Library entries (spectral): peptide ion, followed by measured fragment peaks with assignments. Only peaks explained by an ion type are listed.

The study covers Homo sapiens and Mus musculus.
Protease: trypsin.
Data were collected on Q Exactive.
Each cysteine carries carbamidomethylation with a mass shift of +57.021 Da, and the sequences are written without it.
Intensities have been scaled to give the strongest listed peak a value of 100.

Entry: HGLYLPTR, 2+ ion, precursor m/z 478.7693
70.066, 29 immonium P
74.061, 10 immonium T
86.097, 43 immonium L/I
110.071, 100 immonium H
136.075, 14 immonium Y
175.119, 14 y1
195.087, 29 b2
290.160, 9 b3-H2O
308.172, 6 b3
356.192, 8 y3-NH3
373.221, 7 y3
469.767, 11 p-H2O²⁺
486.301, 5 y4
649.368, 15 y5
762.448, 12 y6
819.470, 32 y7
Match probability: 99%

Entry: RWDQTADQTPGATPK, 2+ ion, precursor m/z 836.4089
129.102, 19 y1-H2O
130.086, 4 y1-NH3
147.113, 15 y1
155.081, 8 int. PG
226.118, 9 int. PGA
226.154, 19 y2-H2O
244.165, 100 y2
309.154, 8 int. QTP-H2O
327.166, 19 int. QTP
327.201, 5 y3-H2O
345.212, 24 y3
458.214, 24 b3
542.743, 3 b9-H2O²⁺
543.237, 4 b9-NH3²⁺
551.747, 6 b9²⁺
552.316, 5 y6-H2O
570.323, 29 y6
586.273, 3 b4
671.369, 3 y7
758.350, 7 b6
799.432, 10 y8
827.400, 32 p-H2O²⁺
827.900, 47 p-NH3²⁺
873.385, 30 b7
1001.444, 10 b8
1074.497, 8 a9
1084.479, 7 b9-H2O
1085.472, 7 b9-NH3
1102.491, 44 b9
1256.567, 5 b11
1299.614, 5 a12
1300.609, 6 a12 13C
1327.586, 12 b12
1410.630, 8 b13-H2O
1411.641, 9 b13-H2O 13C
1428.648, 33 b13
Match probability: 99%

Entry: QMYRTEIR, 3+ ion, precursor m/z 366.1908
84.045, 18 immonium E-H2O
86.097, 100 immonium L/I
101.071, 6 a1
102.055, 9 immonium E
104.053, 12 immonium M
112.087, 6 immonium R-NH3
136.075, 33 immonium Y
158.092, 5 y1-NH3
175.119, 22 y1
271.175, 3 y2-NH3
288.203, 25 y2
337.700, 20 y5²⁺
360.186, 57 p-H2O³⁺
396.178, 4 b6-H2O²⁺
410.226, 4 y6-H2O²⁺
417.244, 5 y3
419.232, 51 y6²⁺
484.752, 15 y7²⁺
518.294, 7 y4
550.261, 4 int. YRTE
792.335, 4 b6-NH3
Match probability: 99%

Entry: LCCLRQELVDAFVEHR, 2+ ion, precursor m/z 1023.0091
175.119, 53 y1
286.139, 24 int. VDA
312.177, 72 y2
703.333, 8 b5
758.393, 100 y6
873.423, 11 y7
960.431, 11 b7
1014.493, 62 p-NH3²⁺
1067.552, 10 y9-H2O
1085.578, 14 y9
1214.612, 10 y10
1287.615, 88 b10
1342.674, 9 y11
1733.832, 44 b14
1870.887, 22 b15
Match probability: 99%

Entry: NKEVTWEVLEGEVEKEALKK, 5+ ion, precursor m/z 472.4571
372.187, 12 b3
458.261, 21 y12³⁺
554.291, 21 b5-H2O
565.822, 90 y10²⁺
572.302, 33 b5
588.372, 11 y5
621.339, 55 y11-H2O²⁺
630.344, 100 y11²⁺
686.886, 61 y12²⁺
736.417, 12 y13²⁺
758.375, 22 b6
845.505, 14 y7
887.424, 17 b7
944.576, 10 y8
Match probability: 99%